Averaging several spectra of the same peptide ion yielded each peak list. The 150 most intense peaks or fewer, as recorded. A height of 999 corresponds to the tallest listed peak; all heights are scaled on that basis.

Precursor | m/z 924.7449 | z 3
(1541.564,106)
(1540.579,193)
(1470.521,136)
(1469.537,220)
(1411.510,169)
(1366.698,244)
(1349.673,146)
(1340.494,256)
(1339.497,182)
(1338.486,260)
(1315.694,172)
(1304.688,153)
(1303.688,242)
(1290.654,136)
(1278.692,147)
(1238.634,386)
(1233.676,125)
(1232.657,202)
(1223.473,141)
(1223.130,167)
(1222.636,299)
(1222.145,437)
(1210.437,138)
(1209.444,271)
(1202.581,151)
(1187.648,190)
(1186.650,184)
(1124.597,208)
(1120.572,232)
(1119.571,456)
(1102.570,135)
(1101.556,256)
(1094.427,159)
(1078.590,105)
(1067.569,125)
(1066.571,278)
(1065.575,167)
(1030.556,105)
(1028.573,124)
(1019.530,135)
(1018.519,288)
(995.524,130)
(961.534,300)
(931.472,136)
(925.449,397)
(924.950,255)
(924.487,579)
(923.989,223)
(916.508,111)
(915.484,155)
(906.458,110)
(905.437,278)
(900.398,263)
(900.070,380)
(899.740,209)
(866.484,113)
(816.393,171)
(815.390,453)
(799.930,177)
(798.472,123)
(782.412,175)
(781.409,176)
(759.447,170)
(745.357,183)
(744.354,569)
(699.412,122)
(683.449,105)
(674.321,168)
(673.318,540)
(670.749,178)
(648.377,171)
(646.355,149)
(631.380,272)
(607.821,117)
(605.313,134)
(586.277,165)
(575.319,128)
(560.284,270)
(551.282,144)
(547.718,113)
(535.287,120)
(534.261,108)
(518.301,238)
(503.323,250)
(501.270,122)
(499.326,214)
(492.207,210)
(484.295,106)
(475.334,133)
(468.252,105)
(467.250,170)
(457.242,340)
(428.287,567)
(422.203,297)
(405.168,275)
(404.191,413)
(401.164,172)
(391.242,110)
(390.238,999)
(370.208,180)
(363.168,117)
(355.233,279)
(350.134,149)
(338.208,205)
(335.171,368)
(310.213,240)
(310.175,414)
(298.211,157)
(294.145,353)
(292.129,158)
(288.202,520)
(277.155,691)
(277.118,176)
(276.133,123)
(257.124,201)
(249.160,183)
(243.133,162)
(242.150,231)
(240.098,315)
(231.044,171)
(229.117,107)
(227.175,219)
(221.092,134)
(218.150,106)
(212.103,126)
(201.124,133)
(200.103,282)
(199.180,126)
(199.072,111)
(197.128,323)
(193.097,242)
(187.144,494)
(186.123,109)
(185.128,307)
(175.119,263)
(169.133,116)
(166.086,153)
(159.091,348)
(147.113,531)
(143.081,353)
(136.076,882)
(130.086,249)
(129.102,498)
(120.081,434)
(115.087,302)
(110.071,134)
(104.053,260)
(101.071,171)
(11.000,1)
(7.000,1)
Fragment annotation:
- y1, 147.113
- y2, 310.175
- y3, 457.242
- y5, 673.318
- y6, 744.354
- y7, 815.390
- y9, 1338.486
- y10, 1469.537
- y11, 1540.579
- b2, 143.081
- b3, 200.103
- b4, 363.168
- b5, 492.207
- b9, 905.437
- b10, 1018.519
- b11, 1119.571
- b11²⁺, 560.284
- b12, 1232.657
- b13, 1303.688
- y1-H2O, 129.102
- y1-NH3, 130.086
- b11-H2O, 1101.556
- b11-H2O²⁺, 551.282
- b12-H2O²⁺, 607.821
- a2, 115.087
- a4, 335.171
- internal AGY, 292.129
- internal GYE, 350.134
- imm M, 104.053
- imm F, 120.081
- imm Y, 136.076
- y5 iso1, 674.321
- y6 iso1, 745.357
- y7 iso1, 816.393
- b10 iso1, 1019.530
- b11-H2O iso1, 1102.570
- b11 iso1, 1120.572
- b12 iso1, 1233.676
- b13 iso1, 1304.688
- y9 iso1, 1339.497
- y9 iso2, 1340.494
- y10 iso1, 1470.521
- y11 iso1, 1541.564
Rank 1: AAGYELGKDITLAMDC(gsh)AASEFYK, probability 0.99
Chemical formula: C119H182N28O42S3 | Calculated monoisotopic mass: 2771.2129 Da | Intensity explained: 35% | Protein's organism: Escherichia coli | Order not shown by the fragments: L6-D9, D15-C16, S19-E20

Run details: Organism: Escherichia coli. Fragmentation = HCD.